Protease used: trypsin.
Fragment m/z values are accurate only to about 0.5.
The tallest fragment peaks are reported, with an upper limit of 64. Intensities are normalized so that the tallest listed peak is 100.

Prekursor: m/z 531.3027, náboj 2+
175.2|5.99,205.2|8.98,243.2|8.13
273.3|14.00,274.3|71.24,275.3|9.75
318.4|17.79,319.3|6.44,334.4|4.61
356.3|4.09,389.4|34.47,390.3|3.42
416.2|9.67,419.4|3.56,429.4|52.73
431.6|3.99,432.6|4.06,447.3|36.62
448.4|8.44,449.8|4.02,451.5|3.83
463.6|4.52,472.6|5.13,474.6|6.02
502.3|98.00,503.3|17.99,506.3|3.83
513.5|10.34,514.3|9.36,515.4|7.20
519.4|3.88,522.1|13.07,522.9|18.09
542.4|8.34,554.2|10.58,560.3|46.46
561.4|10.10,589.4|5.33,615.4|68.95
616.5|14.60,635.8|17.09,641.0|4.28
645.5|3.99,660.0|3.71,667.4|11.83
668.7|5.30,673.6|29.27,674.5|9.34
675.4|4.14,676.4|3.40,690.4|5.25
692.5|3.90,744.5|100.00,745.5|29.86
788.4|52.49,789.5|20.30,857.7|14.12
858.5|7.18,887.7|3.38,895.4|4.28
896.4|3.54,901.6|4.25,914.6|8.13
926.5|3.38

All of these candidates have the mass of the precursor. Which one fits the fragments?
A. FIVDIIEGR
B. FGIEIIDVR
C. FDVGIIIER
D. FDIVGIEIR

B

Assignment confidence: high, 99%
Peaks accounted for: 175.2 [y1+] | 205.2 [b2+] | 274.3 [y2+] | 318.4 [b3+] | 389.4 [y3+] | 390.3 [y3+ 13C] | 419.4 [a4+] | 429.4 [y7++] | 447.3 [b4+] | 448.4 [b4+ 13C] | 502.3 [y4+] | 503.3 [y4+ 13C] | 542.4 [b5-H2O+] | 560.3 [b5+] | 561.4 [b5+ 13C] | 615.4 [y5+] | 616.5 [y5+ 13C] | 645.5 [a6+] | 673.6 [b6+] | 674.5 [b6+ 13C] | 744.5 [y6+] | 745.5 [y6+ 13C] | 788.4 [b7+] | 789.5 [b7+ 13C] | 857.7 [y7+] | 858.5 [y7+ 13C] | 887.7 [b8+] | 914.6 [y8+]